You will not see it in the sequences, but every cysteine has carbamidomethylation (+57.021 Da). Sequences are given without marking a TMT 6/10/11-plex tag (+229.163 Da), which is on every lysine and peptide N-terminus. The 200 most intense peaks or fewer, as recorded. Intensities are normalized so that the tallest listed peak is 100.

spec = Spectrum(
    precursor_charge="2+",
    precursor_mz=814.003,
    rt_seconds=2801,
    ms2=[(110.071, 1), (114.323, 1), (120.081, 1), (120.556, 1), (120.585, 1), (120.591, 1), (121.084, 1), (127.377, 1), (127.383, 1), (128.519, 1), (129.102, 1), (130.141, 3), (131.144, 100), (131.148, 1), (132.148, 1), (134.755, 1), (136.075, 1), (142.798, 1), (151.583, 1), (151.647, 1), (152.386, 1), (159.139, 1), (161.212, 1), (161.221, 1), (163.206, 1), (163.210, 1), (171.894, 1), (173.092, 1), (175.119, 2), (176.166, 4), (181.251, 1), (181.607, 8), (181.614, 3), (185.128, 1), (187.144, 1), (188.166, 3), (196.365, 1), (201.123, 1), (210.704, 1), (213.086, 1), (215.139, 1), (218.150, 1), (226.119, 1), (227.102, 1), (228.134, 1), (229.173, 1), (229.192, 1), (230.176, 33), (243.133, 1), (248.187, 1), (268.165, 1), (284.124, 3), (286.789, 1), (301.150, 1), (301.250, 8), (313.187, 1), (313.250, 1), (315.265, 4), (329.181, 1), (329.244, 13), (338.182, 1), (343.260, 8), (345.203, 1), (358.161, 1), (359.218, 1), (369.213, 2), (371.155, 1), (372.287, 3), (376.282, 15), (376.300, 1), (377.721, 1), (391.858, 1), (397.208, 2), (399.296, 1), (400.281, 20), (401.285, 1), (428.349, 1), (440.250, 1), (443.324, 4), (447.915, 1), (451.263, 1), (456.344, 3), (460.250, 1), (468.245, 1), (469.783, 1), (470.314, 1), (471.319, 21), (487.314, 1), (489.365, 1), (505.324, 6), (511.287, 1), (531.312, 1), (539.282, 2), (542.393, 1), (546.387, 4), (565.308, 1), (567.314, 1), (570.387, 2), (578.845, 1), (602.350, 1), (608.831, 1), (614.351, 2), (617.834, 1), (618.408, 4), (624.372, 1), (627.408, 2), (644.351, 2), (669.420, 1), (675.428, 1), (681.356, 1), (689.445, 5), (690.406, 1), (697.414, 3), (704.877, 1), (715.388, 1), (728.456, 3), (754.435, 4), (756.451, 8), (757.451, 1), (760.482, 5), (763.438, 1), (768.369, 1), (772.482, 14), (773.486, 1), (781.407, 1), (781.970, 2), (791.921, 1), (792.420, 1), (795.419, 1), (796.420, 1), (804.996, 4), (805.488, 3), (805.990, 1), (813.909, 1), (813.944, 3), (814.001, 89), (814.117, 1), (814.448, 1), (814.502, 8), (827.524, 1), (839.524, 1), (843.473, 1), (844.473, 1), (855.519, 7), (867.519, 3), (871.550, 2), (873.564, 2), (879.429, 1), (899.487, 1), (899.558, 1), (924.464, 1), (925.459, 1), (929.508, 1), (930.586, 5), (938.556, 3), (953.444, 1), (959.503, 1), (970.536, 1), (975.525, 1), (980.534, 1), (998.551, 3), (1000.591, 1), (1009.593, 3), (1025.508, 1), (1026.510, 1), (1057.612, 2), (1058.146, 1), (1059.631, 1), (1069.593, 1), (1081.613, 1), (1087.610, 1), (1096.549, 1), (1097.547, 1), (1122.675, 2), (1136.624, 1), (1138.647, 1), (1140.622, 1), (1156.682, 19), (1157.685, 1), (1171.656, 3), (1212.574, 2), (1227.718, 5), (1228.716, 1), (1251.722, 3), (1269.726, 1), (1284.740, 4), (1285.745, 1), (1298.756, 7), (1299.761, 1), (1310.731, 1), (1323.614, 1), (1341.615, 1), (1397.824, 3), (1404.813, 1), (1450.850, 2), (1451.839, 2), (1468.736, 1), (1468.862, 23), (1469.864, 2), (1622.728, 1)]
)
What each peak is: 131.144 [reporter ion]; 814.001 [p++]; 376.282 [y1+]; 772.482 [y5+]; 343.260 [b1+]; 756.451 [b5+]; 814.502 [p++ iso1]; 855.519 [b6+]; 315.265 [a1+]; 546.387 [y3+]; 1284.740 [y10+]; 804.996 [p-H2O++]; 728.456 [a5+]; 1171.656 [y9+]; 130.141 [reporter ion]; 456.344 [b2+]; 1251.722 [b10+]; 284.124 [int(PEG)]; 871.550 [y6+]; 570.387 [b3+]; 1057.612 [y8+]; 397.208 [int(PEGL)]; 627.408 [b4+]; 1081.613 [b8+]; 827.524 [a6+]; 131.148 [reporter ion]; 489.365 [y2+]; 773.486 [y5+ iso1]; 428.349 [a2+]; 132.148 [reporter ion iso1]; 675.428 [y4+]; 1000.591 [y7+]; 1138.647 [b9+]; 757.451 [b5+ iso1]; 1285.745 [y10+ iso1]; 542.393 [a3+]
Proposed peptide: IINGEVPEGLK (prob. 0.99)
Mods: only the fixed ones; Cleavages seen: 10 of 10; Protein: Chaperone protein ClpB (clpB, P63285); Organism: Escherichia coli; Observed mass: 1625.991 Da; Order not shown by the fragments: none

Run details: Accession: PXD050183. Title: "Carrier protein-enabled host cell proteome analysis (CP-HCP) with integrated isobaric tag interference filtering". organism=Escherichia coli. The sample: strain: DH5-alpha; material: cell lysate digest; medium: LB broth. Protease for the digest: trypsin. Instrument: Orbitrap Fusion; fragmentation: HCD.